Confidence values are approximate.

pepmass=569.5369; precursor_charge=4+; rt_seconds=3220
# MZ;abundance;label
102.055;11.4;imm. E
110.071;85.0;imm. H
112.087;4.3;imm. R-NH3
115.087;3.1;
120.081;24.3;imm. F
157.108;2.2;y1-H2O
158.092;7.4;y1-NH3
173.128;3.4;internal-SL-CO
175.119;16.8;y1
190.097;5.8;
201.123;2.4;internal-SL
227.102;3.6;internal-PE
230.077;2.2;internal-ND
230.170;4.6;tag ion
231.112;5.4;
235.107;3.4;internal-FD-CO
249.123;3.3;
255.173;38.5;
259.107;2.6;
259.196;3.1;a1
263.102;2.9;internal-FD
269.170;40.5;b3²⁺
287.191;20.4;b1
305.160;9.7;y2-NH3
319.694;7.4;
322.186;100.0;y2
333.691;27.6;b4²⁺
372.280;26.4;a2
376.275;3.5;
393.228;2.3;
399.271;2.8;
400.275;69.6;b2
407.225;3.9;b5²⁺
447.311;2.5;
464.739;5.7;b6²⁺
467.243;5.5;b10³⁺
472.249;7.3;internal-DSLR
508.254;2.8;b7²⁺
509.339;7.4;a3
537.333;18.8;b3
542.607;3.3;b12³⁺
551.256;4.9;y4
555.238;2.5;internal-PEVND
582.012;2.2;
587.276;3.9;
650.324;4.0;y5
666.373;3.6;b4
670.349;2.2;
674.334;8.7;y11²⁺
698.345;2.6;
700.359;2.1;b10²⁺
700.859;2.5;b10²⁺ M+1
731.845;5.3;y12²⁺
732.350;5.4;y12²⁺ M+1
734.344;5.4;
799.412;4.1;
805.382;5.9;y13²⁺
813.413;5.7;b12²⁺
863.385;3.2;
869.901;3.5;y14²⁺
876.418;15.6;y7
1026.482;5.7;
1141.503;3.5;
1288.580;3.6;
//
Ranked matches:
* (+229.16)-GLHEFDSLRDPEVNDFR	99%
Chemical formula: C97[13C]4H152N27[15N]O32; Precursor error: -2.1 ppm; Share of listed intensity explained: 84%; Backbone bonds with an ion: 12 of 16; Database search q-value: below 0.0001; Measured neutral mass: 2274.118 Da; Order taken from the database: L8-D10, P11-E12, N14-D15

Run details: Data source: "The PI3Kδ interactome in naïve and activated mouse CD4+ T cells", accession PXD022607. The biological material was derived from Mus musculus. The sample: material: CD4+ T cell blasts; extract: streptavidin affinity purification; mixed: p110δ-AviTag vs control pull-down, unstimulated vs TCR-stimulated. Digestion of the proteins employed trypsin. Fragment spectra were generated by HCD and measured on Q Exactive Plus.